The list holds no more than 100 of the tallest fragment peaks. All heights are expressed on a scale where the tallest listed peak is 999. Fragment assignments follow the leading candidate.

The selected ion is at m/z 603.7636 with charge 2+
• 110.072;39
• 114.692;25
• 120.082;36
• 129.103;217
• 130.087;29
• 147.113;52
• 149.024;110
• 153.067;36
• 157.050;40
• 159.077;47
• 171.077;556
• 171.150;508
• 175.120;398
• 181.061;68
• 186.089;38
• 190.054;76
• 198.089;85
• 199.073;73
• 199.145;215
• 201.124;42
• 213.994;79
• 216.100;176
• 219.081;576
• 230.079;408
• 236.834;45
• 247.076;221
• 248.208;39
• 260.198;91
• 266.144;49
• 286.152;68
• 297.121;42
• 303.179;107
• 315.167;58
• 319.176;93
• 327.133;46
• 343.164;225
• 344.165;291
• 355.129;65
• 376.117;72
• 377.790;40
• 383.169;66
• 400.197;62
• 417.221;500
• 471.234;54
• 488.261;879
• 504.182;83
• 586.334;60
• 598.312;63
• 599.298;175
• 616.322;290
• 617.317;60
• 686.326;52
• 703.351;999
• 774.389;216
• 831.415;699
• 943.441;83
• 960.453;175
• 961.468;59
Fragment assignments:
175.120 → y1 +R
303.179 → y2 +Q
417.221 → y3 +N
488.261 → y4 +A
616.322 → y5 +Q
703.351 → y6 +S
774.389 → y7 +A
831.415 → y8 +G
960.453 → y9 +E
247.076 → b2 +DM
376.117 → b3 +E
504.182 → b5 +GA
286.152 → y2-NH3
400.197 → y3-NH3
471.234 → y4-NH3
599.298 → y5-NH3
686.326 → y6-NH3
943.441 → y9-NH3
219.081 → a2
159.077 → int AS
186.089 → int AN
198.089 → int SQ-H2O
216.100 → int SQ
Interpretation: DMEGASQANQR
Assignment confidence: near certain
Modified residues: none
Backbone bonds with an ion: 9 of 10
Species: Homo sapiens
Observed mass: 1205.513 Da
Order not shown by the fragments: D1-M2

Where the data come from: This sample is of Homo sapiens origin. Which fragmentation method? HCD.